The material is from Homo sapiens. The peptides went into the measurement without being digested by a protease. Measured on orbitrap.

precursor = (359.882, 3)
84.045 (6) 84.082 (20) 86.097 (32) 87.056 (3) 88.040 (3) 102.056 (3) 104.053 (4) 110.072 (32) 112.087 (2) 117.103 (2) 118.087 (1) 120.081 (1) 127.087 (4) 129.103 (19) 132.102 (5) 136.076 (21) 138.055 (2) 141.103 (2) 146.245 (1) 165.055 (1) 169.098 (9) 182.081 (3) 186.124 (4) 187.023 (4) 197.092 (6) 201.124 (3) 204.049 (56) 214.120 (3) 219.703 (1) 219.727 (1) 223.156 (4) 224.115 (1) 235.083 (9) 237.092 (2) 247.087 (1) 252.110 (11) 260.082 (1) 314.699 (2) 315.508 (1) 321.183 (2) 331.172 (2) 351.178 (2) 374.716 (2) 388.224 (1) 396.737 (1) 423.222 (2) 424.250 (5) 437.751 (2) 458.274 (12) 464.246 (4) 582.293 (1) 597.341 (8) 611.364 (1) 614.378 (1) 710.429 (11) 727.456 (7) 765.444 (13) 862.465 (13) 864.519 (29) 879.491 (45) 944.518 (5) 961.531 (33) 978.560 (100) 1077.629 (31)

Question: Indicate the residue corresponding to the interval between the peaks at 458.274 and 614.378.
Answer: The residue mass of arginine (R) is 156.101, which matches the gap of 156.104.

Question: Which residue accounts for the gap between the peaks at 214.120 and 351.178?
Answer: The interval measures 137.058 and matches histidine (H), residue mass 137.059.

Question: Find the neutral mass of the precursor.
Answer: Applying (m/z − 1.00728) × 3 yields 1076.624 Da.

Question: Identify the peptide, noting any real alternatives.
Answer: VNHIRPRSV, firm, 99%

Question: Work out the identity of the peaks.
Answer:
imm. L/I 86.097
imm. N 87.056
imm. H 110.072
imm. R-NH3 112.087
y1 118.087
a2 186.124
b2-NH3 197.092
b2 214.120
int(NH-CO) 224.115
int(NH) 252.110
b3 351.178
y7-NH3 2+ 424.250
y4 458.274
y5 614.378
y6-NH3 710.429
y6 727.456
y7 864.519
y8-NH3 961.531
y8 978.560
precursor 1077.629

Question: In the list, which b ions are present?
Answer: b2 and b3.